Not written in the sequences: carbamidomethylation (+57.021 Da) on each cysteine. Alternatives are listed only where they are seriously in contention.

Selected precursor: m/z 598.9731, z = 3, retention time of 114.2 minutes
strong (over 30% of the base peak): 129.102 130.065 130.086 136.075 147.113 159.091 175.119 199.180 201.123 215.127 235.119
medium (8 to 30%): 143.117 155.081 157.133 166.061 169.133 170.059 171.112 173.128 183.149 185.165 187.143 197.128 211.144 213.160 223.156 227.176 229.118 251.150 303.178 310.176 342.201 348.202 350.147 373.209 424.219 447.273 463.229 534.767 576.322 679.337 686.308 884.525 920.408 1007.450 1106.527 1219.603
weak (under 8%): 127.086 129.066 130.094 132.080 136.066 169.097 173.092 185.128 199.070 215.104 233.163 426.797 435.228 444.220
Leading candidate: IIDPHLVSSFFDNYK (secure)
Theoretical neutral mass: 1793.8988 Da
Error: -0.8 ppm
Explained intensity: 42%
Bond coverage: 10 of 14
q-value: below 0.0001
Residues whose order the peaks leave open: P4-H5, S9-F10, F11-D12
Labelled peaks:
129.102	y1-H2O
130.086	y1-NH3
136.075	immonium Y
147.113	y1
199.180	a2
227.176	b2
310.176	y2
342.201	b3
348.202	int. PHL
350.147	int. DPH
424.219	y3
447.273	int. PHLV
463.229	int. IDPH
576.322	b5
686.308	y5
920.408	y7
1007.450	y8
1106.527	y9
1219.603	y10

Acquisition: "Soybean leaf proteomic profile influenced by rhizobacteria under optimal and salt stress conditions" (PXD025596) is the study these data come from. The material is from Glycine max. Soybean seeds were inoculated with the rhizobacteria Rhizobium sp. SL42, Hydrogenophaga sp. SL48, or both, with or without Bradyrhizobium japonicum, and grown under optimal or 150 mM NaCl conditions. Leaf proteomes were compared between inoculated and control plants to study growth promotion and salt stress responses. Sample details: material: leaf; setting: growth chamber, vermiculite; time: 28 days after planting. The proteins underwent trypsin digestion. Instrument = Q Exactive HF.